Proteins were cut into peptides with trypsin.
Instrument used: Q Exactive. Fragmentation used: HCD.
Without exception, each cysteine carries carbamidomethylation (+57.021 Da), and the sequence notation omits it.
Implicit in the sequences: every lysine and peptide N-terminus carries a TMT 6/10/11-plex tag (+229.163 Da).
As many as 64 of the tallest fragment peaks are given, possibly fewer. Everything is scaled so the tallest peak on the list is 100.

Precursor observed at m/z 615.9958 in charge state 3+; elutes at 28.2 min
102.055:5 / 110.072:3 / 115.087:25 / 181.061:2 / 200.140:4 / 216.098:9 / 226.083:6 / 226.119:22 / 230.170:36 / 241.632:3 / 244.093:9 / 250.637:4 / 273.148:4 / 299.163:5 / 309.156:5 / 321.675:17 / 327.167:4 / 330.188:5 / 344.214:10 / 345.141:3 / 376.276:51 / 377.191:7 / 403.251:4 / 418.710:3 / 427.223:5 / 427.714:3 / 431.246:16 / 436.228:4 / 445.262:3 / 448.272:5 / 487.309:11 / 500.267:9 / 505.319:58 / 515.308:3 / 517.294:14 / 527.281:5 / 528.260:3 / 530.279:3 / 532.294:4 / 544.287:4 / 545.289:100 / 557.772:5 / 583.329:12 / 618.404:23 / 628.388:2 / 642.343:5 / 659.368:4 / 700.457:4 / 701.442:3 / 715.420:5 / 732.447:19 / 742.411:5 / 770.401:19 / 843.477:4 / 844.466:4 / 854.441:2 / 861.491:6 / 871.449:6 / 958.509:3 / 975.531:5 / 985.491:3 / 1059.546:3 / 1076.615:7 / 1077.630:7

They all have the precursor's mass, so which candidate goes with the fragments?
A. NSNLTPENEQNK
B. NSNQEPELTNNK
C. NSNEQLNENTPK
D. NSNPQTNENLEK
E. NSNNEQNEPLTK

Candidate D: NSNPQTNENLEK. Number of matched b and y ions: 5 for A, 4 for B, 4 for C, 13 for D and 4 for E.

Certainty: 99%
Assigned peaks:
102.055 → Imm-E
216.098 → int TN
226.083 → int NE-18
226.119 → int PQ
230.170 → cleaved tag
244.093 → int NE
309.156 → int PQT-18
327.167 → int PQT
344.214 → b1
345.141 → int TNE
376.276 → y1
403.251 → a2
431.246 → b2
487.309 → y2-18
505.319 → y2
517.294 → a3
527.281 → b3-18
528.260 → b3-17
530.279 → y7-17(2+)
545.289 → b3
618.404 → y3
642.343 → b4
715.420 → y4-17
732.447 → y4
742.411 → a5
770.401 → b5
843.477 → y5-18
844.466 → y5-17
861.491 → y5
871.449 → b6
958.509 → y6-17
975.531 → y6
985.491 → b7
1059.546 → y7-17